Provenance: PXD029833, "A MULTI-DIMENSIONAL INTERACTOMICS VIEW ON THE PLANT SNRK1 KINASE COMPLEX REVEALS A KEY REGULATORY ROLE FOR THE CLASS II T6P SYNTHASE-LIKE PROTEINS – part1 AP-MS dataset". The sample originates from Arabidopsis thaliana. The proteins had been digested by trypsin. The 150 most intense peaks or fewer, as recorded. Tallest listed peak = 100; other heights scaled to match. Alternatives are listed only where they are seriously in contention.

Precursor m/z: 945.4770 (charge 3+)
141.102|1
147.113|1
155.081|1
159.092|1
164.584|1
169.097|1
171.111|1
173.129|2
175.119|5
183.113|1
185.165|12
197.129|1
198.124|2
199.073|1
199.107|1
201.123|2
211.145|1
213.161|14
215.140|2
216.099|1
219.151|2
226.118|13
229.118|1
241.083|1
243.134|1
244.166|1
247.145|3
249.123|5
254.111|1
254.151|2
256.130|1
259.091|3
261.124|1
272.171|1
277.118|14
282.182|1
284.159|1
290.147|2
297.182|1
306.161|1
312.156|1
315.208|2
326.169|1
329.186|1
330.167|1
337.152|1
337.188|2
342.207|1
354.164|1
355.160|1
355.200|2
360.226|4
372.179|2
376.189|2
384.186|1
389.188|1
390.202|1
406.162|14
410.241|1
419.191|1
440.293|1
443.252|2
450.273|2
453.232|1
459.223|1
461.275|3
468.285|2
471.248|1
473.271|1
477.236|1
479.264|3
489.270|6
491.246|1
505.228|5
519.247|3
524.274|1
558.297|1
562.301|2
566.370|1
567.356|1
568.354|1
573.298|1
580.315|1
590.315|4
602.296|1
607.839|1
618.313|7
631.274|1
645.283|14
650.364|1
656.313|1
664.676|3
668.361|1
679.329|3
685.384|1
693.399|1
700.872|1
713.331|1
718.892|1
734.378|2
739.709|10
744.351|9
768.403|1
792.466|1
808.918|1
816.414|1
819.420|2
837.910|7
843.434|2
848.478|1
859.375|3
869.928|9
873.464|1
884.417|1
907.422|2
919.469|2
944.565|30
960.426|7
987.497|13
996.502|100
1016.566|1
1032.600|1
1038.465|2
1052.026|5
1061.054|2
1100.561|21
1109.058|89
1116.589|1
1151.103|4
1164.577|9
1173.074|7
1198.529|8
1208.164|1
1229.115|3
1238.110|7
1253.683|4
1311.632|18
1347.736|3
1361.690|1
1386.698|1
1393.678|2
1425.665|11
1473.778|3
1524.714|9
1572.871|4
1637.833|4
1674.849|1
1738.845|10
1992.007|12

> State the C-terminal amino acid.
Arginine, i.e. R.

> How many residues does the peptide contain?
25 residues in total.

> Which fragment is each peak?
175.119 y(1) +R; 290.147 y(2) +D; 419.191 y(3) +E; 645.283 y(5) +PE; 744.351 y(6) +V; 859.375 y(7) +D; 960.426 y(8) +T; 1198.529 y(10) +TH; 1311.632 y(11) +L; 656.313 y(11)^2+; 1425.665 y(12) +N; 713.331 y(12)^2+; 1524.714 y(13) +V; 1637.833 y(14) +I; 819.420 y(14)^2+; 1738.845 y(15) +T; 869.928 y(15)^2+; 919.469 y(16)^2+ +V; 1992.007 y(18) +PG; 996.502 y(18)^2+; 1109.058 y(20)^2+ +PQ; 1238.110 y(22)^2+ +EE; 213.161 b(2) +IV; 360.226 b(3) +F; 489.270 b(4) +E; 618.313 b(5) +E; 843.434 b(7) +PQ; 987.497 y(18)-H2O^2+; 1052.026 y(19)-NH3^2+; 1100.561 y(20)-NH3^2+; 1164.577 y(21)-H2O^2+; 1229.115 y(22)-H2O^2+; 185.165 a(2); 461.275 a(4); 590.315 a(5); 155.081 int. PG; 173.129 int. VT-CO; 183.113 int. VT-H2O; 197.129 int. VP; 198.124 int. PQ-CO; 201.123 int. VT; 215.140 int. TI; 219.151 int. VF-CO; 226.118 int. PQ; 241.083 int. EE-H2O; 247.145 int. VF; 249.123 int. FE-CO; 254.151 int. PGV; 259.091 int. EE; 277.118 int. FE; 312.156 int. DVP; 326.169 int. VPE; 337.152 int. EPQ-H2O; 355.160 int. EPQ; 355.200 int. PGVT; 376.189 int. VFE; 406.162 int. FEE; 479.264 int. PQPGV; 505.228 int. VFEE

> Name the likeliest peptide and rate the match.
IVFEEPQPGVTIVNLTHTDVPEEDR [confident, 99%]